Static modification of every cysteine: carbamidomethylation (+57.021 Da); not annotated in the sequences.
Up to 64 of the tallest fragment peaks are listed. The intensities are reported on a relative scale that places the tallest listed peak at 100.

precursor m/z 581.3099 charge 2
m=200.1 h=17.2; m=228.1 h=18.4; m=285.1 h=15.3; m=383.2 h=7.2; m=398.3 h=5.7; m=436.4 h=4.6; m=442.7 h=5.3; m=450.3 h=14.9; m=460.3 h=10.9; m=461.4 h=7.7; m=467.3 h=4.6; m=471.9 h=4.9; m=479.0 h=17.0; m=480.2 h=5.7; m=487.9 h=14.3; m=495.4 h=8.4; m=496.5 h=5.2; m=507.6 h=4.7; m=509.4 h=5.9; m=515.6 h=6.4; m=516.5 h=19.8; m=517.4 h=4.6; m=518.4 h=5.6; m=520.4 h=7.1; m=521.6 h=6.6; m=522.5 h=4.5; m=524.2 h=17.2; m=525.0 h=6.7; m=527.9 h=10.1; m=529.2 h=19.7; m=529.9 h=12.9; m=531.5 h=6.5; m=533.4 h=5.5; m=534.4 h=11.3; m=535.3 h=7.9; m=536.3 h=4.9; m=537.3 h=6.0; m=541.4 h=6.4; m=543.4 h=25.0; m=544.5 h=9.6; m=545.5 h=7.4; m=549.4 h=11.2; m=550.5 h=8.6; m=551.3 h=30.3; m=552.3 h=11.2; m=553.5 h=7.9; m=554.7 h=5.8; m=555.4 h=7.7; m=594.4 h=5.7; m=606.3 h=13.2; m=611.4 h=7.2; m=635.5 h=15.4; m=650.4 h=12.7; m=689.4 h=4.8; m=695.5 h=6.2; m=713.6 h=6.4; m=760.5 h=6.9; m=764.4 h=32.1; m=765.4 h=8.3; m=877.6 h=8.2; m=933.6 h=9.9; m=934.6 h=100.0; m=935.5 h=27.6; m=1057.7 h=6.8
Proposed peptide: NIGLNVTN[Deamidated]TSK (high, 90%)
Mods: deamidation on N8; Elemental formula: C48H84N14O19; Theoretical neutral mass: 1160.6037 Da; Precursor error: +1.3 ppm; Backbone bonds with an ion: 6 of 10; Taxon: Mesomycoplasma hyopneumoniae; Measured neutral mass: 1160.605 Da
Marked peaks: y4 = 450.3 | y5 = 551.3 | y6 = 650.4 | y7 = 764.4 | y8 = 877.6 | y9 = 934.6 | b2 = 228.1 | b3 = 285.1 | b4 = 398.3 | b6 = 611.4 | y5-18 = 533.4 | b5-17 = 495.4 | b6-17 = 594.4 | b7-17 = 695.5 | a2 = 200.1 | y5 13C = 552.3 | y7 13C = 765.4 | y9 13C = 935.5

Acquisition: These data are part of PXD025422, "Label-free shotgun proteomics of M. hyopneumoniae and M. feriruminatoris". The study's record names Mesomycoplasma hyopneumoniae 232 and Mycoplasma feriruminatoris. Sample conditions: strain: 232; material: cells; medium: Hayflick medium without glucose with 0.5% sodium pyruvate; time: 48 h growth. Cleaved with trypsin. Fragment spectra were generated by CID and measured on LTQ Orbitrap Velos. MS2 resolution: low (0.5 m/z tolerance).